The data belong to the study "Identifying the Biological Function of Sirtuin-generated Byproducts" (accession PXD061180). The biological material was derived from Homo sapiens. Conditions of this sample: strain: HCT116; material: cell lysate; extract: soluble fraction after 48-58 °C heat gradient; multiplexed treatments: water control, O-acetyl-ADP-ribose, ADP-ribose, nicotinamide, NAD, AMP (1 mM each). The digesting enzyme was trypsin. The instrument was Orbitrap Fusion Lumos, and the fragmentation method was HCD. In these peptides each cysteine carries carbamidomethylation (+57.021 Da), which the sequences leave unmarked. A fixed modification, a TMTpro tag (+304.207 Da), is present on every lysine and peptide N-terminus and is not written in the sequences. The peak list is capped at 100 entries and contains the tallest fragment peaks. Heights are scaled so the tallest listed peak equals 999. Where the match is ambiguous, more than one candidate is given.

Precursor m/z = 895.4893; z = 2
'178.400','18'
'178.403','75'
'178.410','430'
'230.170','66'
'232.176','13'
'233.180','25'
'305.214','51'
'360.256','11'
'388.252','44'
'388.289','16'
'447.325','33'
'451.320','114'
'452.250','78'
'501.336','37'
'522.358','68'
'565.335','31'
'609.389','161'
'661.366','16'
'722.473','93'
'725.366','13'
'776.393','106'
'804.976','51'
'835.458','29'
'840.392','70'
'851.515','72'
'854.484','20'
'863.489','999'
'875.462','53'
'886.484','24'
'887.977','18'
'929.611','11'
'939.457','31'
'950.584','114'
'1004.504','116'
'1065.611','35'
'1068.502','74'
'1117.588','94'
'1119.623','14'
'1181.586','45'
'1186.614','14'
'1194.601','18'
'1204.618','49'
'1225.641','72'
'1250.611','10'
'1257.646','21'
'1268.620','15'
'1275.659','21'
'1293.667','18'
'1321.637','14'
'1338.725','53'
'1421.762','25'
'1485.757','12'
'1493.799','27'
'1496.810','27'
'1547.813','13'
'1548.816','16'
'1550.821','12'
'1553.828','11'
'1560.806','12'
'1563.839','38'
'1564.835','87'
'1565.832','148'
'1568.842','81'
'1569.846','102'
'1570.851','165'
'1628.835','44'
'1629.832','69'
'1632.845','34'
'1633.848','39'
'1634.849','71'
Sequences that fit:
* M[Oxidation]ICDVEISAK - 99%
Molecular formula: C64[13C]14H134N14[15N]4O24S2; Calculated mass: 1788.9611 Da; Precursor error: +1.7 ppm; Intensity explained: 58%; Taxon: Homo sapiens; Residues the ladder does not order: none
Assigned peaks: 451.32: y1+ | 522.36: y2+ | 609.39: y3+ | 722.47: y4+ | 851.52: y5+ | 950.58: y6+ | 1065.61: y7+ | 1225.64: y8+ | 1338.73: y9+ | 452.25: b1+ | 565.34: b2+ | 725.37: b3+ | 840.39: b4+ | 939.46: b5+ | 1068.50: b6+ | 1181.59: b7+ | 1268.62: b8+ | 501.34: b2-CH4SO+ | 661.37: b3-CH4SO+ | 776.39: b4-CH4SO+ | 875.46: b5-CH4SO+ | 1004.50: b6-CH4SO+ | 1117.59: b7-CH4SO+ | 1204.62: b8-CH4SO+ | 1250.61: b8-H2O+ | 1275.66: b9-CH4SO+ | 1321.64: b9-H2O+ | 863.49: precursor-CH4SO++ | 886.48: precursor-H2O++ | 305.21: whole tag